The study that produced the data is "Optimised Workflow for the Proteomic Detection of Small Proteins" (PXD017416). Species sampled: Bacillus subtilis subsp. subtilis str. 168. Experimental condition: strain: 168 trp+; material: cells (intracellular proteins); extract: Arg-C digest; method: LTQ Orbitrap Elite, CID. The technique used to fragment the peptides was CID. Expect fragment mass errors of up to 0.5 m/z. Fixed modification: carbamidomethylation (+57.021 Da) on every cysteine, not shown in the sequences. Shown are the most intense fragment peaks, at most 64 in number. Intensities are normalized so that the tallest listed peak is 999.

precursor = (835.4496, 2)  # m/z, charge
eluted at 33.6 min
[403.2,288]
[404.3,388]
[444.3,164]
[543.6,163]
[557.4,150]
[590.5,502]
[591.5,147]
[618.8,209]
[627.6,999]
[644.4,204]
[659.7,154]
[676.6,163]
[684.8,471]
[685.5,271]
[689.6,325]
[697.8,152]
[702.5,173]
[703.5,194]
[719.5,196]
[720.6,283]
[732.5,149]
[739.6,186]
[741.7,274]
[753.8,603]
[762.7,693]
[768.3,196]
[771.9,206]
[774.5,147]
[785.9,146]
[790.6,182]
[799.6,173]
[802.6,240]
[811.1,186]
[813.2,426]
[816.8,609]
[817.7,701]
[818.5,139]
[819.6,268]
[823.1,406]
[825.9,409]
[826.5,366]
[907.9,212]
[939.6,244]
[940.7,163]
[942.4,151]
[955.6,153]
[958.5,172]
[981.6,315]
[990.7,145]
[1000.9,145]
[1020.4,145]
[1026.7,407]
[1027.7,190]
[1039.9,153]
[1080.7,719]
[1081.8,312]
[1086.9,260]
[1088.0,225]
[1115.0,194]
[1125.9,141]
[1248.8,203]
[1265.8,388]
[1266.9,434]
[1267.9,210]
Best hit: GMIN[Deamidated]KVSHLVSVKEQ
P(correct): 0.98
Modified residues: deamidation on N4 | Elemental formula: C72H124N20O23S | Error: -1.3 ppm | Matched intensity: 42% | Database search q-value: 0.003 | From protein: Large ribosomal subunit protein uL30 (rpmD, P19947) | Position in protein: 45-59 | Protein's organism: Bacillus subtilis
Assignments: 404.3: y3, 590.5: y5, 591.5: y5 iso1, 627.6: y11^2+, 644.4: b6, 689.6: y6, 741.7: y13^2+, 762.7: b14^2+, 802.6: y7, 826.5: p-H2O^2+, 939.6: y8, 940.7: y8 iso1, 981.6: b9, 1026.7: y9, 1027.7: y9 iso1, 1080.7: b10, 1081.8: b10 iso1, 1125.9: y10, 1248.8: b12-H2O, 1266.9: b12, 1267.9: b12 iso1